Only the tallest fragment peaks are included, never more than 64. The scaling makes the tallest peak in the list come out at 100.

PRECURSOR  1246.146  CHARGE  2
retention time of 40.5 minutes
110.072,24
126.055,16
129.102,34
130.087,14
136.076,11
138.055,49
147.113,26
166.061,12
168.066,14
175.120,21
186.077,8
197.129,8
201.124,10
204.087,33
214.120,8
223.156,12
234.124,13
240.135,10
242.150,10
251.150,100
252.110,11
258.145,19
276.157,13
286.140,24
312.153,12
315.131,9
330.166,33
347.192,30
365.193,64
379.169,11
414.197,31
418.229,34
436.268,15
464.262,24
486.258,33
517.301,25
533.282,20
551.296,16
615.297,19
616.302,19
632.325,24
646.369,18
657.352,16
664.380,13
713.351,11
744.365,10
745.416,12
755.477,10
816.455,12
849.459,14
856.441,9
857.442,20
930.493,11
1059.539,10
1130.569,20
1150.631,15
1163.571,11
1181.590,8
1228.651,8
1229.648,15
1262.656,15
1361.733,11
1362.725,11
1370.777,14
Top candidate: LHNVSLGQGQEVVAENALDVAAEK 0.99
Mods: none
Molecular formula: C106H175N31O38
Calculated mass: 2490.2714 Da
Share of listed intensity explained: 68%
Backbone bonds with an ion: 19 of 23
Organism: Homo sapiens
Marked peaks:
ion	m/z
imm H	110.072
y1-H2O	129.102
y1-NH3	130.087
y1	147.113
int SL	201.124
int NV	214.120
a2	223.156
int VAA	242.150
b2	251.150
int HN	252.110
y2-H2O	258.145
y2	276.157
int DVA	286.140
int GQE	315.131
y3-NH3	330.166
y3	347.192
b3	365.193
int GQEV	414.197
y4	418.229
a4	436.268
b4	464.262
y5	517.301
b5-H2O	533.282
b5	551.296
y6-NH3	615.297
y6	632.325
b6-H2O	646.369
b6	664.380
y7	745.416
y8	816.455
b8	849.459
y9	930.493
y10	1059.539
y11	1130.569
b11	1163.571
y12	1229.648
b12	1262.656
b13	1361.733
b13 13C	1362.725

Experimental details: The sample under study is from Homo sapiens. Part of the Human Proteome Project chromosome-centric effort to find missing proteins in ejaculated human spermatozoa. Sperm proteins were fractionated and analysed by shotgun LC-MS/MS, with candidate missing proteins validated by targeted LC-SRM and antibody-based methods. Recorded for this sample: material: ejaculated spermatozoa. Proteins were digested with trypsin. Fragmented by HCD.